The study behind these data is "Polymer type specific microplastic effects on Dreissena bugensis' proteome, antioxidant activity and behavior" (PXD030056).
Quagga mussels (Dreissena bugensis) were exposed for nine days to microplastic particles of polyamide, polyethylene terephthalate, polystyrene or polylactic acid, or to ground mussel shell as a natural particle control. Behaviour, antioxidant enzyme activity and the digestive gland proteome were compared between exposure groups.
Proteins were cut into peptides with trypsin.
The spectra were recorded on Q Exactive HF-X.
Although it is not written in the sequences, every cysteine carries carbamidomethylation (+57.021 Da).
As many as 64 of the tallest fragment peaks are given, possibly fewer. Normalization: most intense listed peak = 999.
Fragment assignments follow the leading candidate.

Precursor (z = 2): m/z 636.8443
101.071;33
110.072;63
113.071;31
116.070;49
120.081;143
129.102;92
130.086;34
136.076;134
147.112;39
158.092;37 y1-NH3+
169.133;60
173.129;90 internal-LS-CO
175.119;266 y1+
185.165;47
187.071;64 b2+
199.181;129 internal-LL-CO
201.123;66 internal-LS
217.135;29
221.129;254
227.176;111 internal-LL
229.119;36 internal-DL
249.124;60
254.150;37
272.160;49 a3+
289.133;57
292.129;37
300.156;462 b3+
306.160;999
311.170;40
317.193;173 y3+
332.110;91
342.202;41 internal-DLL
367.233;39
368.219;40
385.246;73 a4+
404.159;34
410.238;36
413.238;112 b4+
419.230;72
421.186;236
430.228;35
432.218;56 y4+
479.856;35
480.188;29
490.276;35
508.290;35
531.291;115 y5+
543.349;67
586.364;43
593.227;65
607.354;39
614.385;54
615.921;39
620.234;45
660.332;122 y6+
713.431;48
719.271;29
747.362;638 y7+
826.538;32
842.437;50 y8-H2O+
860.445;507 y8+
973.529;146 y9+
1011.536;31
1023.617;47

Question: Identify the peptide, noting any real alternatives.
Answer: ADLLLSEVDAAR
Conf.: confident, 99%

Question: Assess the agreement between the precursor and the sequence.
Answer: The calculated m/z equals 636.8433; accordingly, the error equals +1.5 ppm.

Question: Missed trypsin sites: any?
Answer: None.

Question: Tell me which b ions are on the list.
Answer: b2, b3 and b4.

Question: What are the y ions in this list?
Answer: y1, y3, y4, y5, y6, y7, y8 and y9.